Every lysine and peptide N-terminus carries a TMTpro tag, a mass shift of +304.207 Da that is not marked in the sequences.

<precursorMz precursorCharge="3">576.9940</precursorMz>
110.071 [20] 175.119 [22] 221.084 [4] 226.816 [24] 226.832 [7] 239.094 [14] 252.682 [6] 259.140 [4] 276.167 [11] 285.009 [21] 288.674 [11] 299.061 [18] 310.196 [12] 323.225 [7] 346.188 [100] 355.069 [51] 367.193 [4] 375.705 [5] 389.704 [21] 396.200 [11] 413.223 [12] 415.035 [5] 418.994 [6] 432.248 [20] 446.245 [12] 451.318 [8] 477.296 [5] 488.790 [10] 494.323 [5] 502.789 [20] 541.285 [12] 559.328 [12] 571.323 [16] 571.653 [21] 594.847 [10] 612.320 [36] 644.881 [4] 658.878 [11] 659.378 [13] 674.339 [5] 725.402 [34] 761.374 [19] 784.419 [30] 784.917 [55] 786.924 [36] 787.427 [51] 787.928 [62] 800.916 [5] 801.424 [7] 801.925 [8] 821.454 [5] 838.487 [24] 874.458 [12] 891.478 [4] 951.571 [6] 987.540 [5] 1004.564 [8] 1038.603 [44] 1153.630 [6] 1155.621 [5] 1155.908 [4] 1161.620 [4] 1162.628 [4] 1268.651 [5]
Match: RDDSILLAQHTR (near certain)
Modifications: only the fixed ones
Elemental formula: C67[13C]7H126N22[15N]2O23
Theoretical neutral mass: 1727.9603 Da
Explained intensity: 52%
Backbone bonds with an ion: 11 of 11
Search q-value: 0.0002
What each peak is: 175.119 = y1+ | 276.167 = y2+ | 413.223 = y3+ | 541.285 = y4+ | 612.320 = y5+ | 725.402 = y6+ | 838.487 = y7+ | 951.571 = y8+ | 1038.603 = y9+ | 1153.630 = y10+ | 1268.651 = y11+ | 288.674 = b2++ | 346.188 = b3++ | 389.704 = b4++ | 891.478 = b5+ | 446.245 = b5++ | 1004.564 = b6+ | 502.789 = b6++ | 559.328 = b7++ | 594.847 = b8++ | 658.878 = b9++ | 259.140 = y2-NH3+ | 396.200 = y3-NH3+ | 821.454 = y7-NH3+ | 674.339 = b3-NH3+ | 761.374 = b4-NH3+ | 874.458 = b5-NH3+ | 987.540 = b6-NH3+ | 571.323 = precursor-NH3+++ | 110.071 = imm H | 571.653 = precursor-NH3+++ isotope | 659.378 = b9++ isotope

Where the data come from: Digestion protease: trypsin. MS/MS acquired on Orbitrap Fusion Lumos.